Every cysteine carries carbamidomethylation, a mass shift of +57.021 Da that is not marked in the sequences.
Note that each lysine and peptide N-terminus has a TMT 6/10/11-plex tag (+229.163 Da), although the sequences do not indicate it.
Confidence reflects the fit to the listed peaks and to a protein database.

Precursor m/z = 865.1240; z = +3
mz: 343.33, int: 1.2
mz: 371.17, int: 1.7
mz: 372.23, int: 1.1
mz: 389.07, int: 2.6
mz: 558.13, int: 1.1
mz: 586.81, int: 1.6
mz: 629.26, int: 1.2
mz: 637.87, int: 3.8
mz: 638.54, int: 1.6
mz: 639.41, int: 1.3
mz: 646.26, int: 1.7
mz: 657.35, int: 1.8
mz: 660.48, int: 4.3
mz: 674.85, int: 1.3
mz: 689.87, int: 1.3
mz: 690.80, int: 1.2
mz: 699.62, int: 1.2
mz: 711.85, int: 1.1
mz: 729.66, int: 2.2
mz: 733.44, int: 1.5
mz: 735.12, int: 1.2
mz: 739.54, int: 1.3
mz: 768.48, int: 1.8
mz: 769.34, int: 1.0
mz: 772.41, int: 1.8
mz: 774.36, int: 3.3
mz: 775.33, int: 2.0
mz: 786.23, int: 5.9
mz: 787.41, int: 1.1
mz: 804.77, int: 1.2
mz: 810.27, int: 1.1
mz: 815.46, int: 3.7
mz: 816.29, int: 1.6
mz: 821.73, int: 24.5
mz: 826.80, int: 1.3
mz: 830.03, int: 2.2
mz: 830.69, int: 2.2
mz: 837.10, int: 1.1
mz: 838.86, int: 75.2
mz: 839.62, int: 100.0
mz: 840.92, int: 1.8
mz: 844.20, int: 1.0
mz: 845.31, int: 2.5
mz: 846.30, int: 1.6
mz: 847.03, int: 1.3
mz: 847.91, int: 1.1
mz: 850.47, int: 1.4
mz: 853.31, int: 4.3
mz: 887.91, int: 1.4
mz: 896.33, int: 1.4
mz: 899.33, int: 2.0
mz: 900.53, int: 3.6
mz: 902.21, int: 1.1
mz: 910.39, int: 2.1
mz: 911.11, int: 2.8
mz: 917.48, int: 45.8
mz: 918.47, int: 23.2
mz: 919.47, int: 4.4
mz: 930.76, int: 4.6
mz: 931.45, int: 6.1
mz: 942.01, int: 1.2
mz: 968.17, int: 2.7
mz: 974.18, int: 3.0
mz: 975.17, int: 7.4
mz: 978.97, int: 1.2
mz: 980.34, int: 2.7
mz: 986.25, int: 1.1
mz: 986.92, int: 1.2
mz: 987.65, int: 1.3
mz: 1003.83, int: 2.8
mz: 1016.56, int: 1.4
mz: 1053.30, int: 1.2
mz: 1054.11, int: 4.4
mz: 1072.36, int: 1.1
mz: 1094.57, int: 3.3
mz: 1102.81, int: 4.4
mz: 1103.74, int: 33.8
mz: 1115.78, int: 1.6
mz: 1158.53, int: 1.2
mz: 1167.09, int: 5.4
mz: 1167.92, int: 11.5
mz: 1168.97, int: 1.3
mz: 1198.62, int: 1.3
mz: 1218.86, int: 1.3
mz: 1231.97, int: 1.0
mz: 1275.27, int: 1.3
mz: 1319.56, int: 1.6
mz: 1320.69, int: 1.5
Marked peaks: 389.07: y3 +QEL, 917.48: y9, 637.87: y10²⁺ +K, 910.39: y15²⁺, 774.36: b5, 838.86: b11²⁺, 1167.09: b18²⁺, 821.73: b19³⁺ +E, 900.53: y9-NH3, 830.03: b11-H2O²⁺, 775.33: b5 M+1, 918.47: y9 M+1
Best match: ITSENPDEGFKPSSGTVQEL [very high]
Calculated mass: 2592.3325 Da
Error: +6.8 ppm
Share of listed intensity explained: 40%
Cleavages seen: 6 of 19
Observed mass: 2592.350 Da
Order taken from the database: I1-N5, P6-F10, P12-V17

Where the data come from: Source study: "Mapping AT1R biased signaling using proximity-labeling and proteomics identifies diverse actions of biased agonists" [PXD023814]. The sample analysed here came from Homo sapiens. Digestion enzyme: trypsin. Dissociation method: CID. Low-resolution MS/MS; allow 0.5 m/z on fragment masses.